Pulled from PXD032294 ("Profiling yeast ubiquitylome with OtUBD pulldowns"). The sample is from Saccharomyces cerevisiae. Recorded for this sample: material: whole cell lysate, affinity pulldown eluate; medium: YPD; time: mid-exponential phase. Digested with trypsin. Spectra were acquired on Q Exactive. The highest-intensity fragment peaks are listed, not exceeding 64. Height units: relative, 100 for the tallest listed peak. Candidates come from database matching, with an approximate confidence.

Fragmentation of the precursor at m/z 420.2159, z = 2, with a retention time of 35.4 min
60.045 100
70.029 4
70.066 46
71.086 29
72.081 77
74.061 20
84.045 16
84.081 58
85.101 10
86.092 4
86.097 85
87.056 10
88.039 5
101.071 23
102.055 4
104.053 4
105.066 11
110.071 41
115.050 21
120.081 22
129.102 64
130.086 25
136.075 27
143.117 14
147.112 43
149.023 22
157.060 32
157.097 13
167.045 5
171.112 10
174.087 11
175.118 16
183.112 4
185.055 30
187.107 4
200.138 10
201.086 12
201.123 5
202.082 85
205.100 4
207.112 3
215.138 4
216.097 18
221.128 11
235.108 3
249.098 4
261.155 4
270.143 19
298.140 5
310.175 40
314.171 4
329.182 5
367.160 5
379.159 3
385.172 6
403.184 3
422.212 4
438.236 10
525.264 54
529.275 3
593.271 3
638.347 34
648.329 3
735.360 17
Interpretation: SNLSQYK
Estimated confidence: 99%
Molecular formula: C36H58N10O13
Precursor mass error: -1.5 ppm
Intensity explained: 60%
Cleavages seen: 5 of 6
Protein: Uncharacterized protein YPL245W (YPL245W, Q12179)
Taxon: Saccharomyces cerevisiae
Fragment assignments: 60.045 is a1+; 84.045 is immonium Q-NH3; 84.081 is immonium K-NH3; 86.097 is immonium L/I; 87.056 is immonium N; 101.071 is immonium Q; 129.102 is y1-H2O+; 130.086 is y1-NH3+; 136.075 is immonium Y; 147.112 is y1+; 174.087 is a2+; 183.112 is LS-H2O internal; 185.055 is b2-NH3+; 201.123 is LS internal; 202.082 is b2+; 216.097 is SQ internal; 298.140 is b3-NH3+; 310.175 is y2+; 329.182 is LSQ internal; 379.159 is SQY internal; 385.172 is b4-NH3+; 438.236 is y3+; 525.264 is y4+; 638.347 is y5+; 735.360 is y6-NH3+